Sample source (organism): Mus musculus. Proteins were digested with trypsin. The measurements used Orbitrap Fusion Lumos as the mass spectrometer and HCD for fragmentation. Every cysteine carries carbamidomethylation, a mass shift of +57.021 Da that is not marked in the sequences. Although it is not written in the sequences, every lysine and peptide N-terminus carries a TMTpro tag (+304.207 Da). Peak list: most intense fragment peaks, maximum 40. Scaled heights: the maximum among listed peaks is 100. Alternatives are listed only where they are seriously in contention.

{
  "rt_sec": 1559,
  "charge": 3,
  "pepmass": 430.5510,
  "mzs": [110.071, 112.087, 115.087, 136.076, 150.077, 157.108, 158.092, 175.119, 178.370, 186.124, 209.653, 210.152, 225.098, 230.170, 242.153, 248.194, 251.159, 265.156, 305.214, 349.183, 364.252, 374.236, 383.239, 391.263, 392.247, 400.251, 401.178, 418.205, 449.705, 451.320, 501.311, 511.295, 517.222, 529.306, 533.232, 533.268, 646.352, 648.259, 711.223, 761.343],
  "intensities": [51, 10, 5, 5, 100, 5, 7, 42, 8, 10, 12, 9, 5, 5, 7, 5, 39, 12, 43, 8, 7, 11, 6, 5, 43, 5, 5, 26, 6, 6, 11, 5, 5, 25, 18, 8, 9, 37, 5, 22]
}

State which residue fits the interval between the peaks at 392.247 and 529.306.
A gap of 137.059 fits histidine (H), residue mass 137.059.

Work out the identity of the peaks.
{"110.07": "H immonium", "112.09": "R-NH3 immonium", "157.11": "y1-H2O", "158.09": "y1-NH3", "175.12": "y1", "265.16": "b2²⁺", "305.21": "cleaved tag", "364.25": "a1", "392.25": "b1", "401.18": "y3-NH3", "418.21": "y3", "449.71": "y7²⁺", "501.31": "a2", "511.30": "b2-H2O", "529.31": "b2", "533.23": "y4", "648.26": "y5", "761.34": "y6"}

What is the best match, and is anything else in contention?
SHLDDNER
Match confidence: confident, 99%